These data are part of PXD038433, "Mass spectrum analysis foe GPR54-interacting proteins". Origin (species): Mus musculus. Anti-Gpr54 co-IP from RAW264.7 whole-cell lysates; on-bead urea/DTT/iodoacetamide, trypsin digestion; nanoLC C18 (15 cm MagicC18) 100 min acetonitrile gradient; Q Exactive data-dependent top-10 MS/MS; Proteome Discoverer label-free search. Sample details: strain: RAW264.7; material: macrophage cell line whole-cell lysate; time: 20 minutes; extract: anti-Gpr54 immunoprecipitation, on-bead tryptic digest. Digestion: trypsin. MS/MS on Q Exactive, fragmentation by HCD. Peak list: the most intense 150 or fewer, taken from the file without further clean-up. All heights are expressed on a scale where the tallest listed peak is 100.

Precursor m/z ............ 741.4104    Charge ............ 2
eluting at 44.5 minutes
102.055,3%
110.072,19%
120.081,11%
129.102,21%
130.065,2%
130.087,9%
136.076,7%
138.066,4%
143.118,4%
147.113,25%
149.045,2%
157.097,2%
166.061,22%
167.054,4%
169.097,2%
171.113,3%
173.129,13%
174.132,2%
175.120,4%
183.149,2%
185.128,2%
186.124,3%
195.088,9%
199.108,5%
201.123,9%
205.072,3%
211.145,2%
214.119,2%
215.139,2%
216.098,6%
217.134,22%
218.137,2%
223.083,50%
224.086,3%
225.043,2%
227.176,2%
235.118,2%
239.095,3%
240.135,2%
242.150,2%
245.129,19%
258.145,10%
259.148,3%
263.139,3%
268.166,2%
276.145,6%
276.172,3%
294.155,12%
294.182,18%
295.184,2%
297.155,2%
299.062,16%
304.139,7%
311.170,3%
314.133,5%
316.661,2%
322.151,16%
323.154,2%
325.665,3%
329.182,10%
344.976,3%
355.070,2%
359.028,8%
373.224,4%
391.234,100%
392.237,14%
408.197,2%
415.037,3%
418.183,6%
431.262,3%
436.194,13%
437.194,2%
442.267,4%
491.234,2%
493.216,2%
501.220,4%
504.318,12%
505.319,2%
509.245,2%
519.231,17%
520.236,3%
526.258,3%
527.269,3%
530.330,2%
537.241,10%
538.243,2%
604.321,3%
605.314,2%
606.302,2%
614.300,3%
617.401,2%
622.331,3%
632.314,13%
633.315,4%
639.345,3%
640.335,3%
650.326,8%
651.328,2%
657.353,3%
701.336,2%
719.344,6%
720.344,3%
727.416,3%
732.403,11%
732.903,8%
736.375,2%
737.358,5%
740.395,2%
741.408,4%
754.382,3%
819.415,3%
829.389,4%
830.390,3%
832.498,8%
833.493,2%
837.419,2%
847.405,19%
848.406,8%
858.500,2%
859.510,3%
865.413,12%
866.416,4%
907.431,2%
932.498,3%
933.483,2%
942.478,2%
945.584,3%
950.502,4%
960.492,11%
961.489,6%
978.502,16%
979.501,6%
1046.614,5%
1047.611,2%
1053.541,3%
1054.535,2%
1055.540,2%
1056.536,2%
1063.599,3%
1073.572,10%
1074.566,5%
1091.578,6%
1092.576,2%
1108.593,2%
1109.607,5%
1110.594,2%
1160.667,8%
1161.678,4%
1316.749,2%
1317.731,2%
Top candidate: [+27.9949]-HGVNTISQIIPFK (confidence 85%) / none of these (confidence 15%)
Share of listed intensity explained: 77%
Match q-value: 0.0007
Organism: Mus musculus
Order taken from the database: none
Peak labels:
| m/z | ion |
|---|---|
| 147.113 | y1 +K |
| 294.182 | y2 +F |
| 391.234 | y3 +P |
| 504.318 | y4 +I |
| 617.401 | y5 +I |
| 832.498 | y7 +SQ |
| 945.584 | y8 +I |
| 1160.667 | y10 +NT |
| 1316.749 | y12 +GV |
| 166.061 | b1 +[+27.9949]-H |
| 223.083 | b2 +G |
| 322.151 | b3 +V |
| 436.194 | b4 +N |
| 537.241 | b5 +T |
| 650.326 | b6 +I |
| 325.665 | b6^2 |
| 737.358 | b7 +S |
| 865.413 | b8 +Q |
| 978.502 | b9 +I |
| 1091.578 | b10 +I |
| 129.102 | y1-H2O |
| 130.087 | y1-NH3 |
| 276.172 | y2-H2O |
| 373.224 | y3-H2O |
| 205.072 | b2-H2O |
| 304.139 | b3-H2O |
| 418.183 | b4-H2O |
| 519.231 | b5-H2O |
| 632.314 | b6-H2O |
| 316.661 | b6-H2O^2 |
| 719.344 | b7-H2O |
| 847.405 | b8-H2O |
| 960.492 | b9-H2O |
| 1073.572 | b10-H2O |
| 138.066 | a1 |
| 195.088 | a2 |
| 294.155 | a3 |
| 408.197 | a4 |
| 509.245 | a5 |
| 622.331 | a6 |
| 837.419 | a8 |
| 950.502 | a9 |
| 732.403 | precursor-H2O^2 |
| 741.408 | precursor^2 |
| 157.097 | internal GV |
| 173.129 | internal IS-CO |
| 183.149 | internal IP-CO |
| 186.124 | internal VN-CO |
| 201.123 | internal IS |
| 211.145 | internal IP |
| 214.119 | internal VN |
| 215.139 | internal TI |
| 216.098 | internal NT |
| 217.134 | internal PF-CO |
| 227.176 | internal II |
| 242.150 | internal QI |
| 245.129 | internal PF |
| 311.170 | internal NTI-H2O |
| 329.182 | internal NTI |
| 442.267 | internal ISQI |
| 110.072 | immonium H |
| 120.081 | immonium F |
| 174.132 | internal IS-CO M+1 |
| 218.137 | internal PF-CO M+1 |
| 224.086 | b2 M+1 |
| 295.184 | y2 M+1 |
| 323.154 | b3 M+1 |
| 392.237 | y3 M+1 |
| 437.194 | b4 M+1 |
| 505.319 | y4 M+1 |
| 520.236 | b5-H2O M+1 |
| 538.243 | b5 M+1 |
| 633.315 | b6-H2O M+1 |
| 651.328 | b6 M+1 |
| 720.344 | b7-H2O M+1 |
| 732.903 | precursor-H2O^2 M+1 |
| 848.406 | b8-H2O M+1 |
| 866.416 | b8 M+1 |
| 961.489 | b9-H2O M+1 |
| 979.501 | b9 M+1 |
| 1074.566 | b10-H2O M+1 |
| 1092.576 | b10 M+1 |
| 1161.678 | y10 M+1 |